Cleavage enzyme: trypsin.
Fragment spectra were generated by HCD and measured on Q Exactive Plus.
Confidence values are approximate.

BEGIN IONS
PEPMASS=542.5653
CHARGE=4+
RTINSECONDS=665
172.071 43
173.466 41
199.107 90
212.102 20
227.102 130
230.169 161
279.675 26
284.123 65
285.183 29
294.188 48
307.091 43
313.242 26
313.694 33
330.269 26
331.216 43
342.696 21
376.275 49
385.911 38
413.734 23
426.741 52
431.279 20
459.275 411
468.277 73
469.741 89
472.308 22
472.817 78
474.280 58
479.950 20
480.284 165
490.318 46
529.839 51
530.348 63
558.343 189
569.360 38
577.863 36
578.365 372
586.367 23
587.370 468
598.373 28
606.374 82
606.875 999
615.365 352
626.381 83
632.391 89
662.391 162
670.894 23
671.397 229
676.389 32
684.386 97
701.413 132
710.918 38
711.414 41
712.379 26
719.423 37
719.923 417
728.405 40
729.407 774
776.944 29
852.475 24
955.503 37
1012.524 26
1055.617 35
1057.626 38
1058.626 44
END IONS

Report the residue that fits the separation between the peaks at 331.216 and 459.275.
Difference 128.059, in line with glutamine (Q) (residue mass 128.059).

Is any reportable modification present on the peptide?
Yes, it bears a TMT 6/10/11-plex tag on the N-terminus, a TMT 6/10/11-plex tag on K11 and a TMT 6/10/11-plex tag on K14.

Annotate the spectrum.
376.275 y1 +K(tmt) | 490.318 y2 +N | 587.370 y3 +P | 294.188 y3++ | 472.817 y4++ +K(tmt) | 529.839 y5++ +N | 578.365 y6++ +P | 385.911 y6+++ | 606.875 y7++ +G | 671.397 y8++ +E | 719.923 y9++ +P | 480.284 y9+++ | 776.944 y10++ +N | 331.216 b1 +(tmt)-T | 459.275 b2 +Q | 558.343 b3 +V | 615.365 b4 +G | 729.407 b5 +N | 955.503 b7 +PE | 1012.524 b8 +G | 472.308 y2-H2O | 569.360 y3-H2O | 662.391 y8-H2O++ | 710.918 y9-H2O++ | 711.414 y9-NH3++ | 712.379 b5-NH3 | 431.279 a2 | 530.348 a3 | 701.413 a5 | 172.071 int(GN) | 199.107 int(PE-CO) | 212.102 int(NP) | 227.102 int(PE) | 284.123 int(PEG) | 626.381 int(GPNK(tmt)) | 852.475 int(PEGPNK(tmt)) | 230.169 tag ion

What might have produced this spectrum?
(tmt)-TQVGNPEGPNK(tmt)PNK(tmt)
Reliability: secure

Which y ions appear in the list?
y1, y2, y3, y4, y5, y6, y7, y8, y9 and y10.

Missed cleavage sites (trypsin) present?
No missed sites.

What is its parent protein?
Fructose-bisphosphate aldolase (CTHT_0050360, G0SD09, Chaetomium thermophilum), residues 291 to 304.

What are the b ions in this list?
b1, b2, b3, b4, b5, b7 and b8.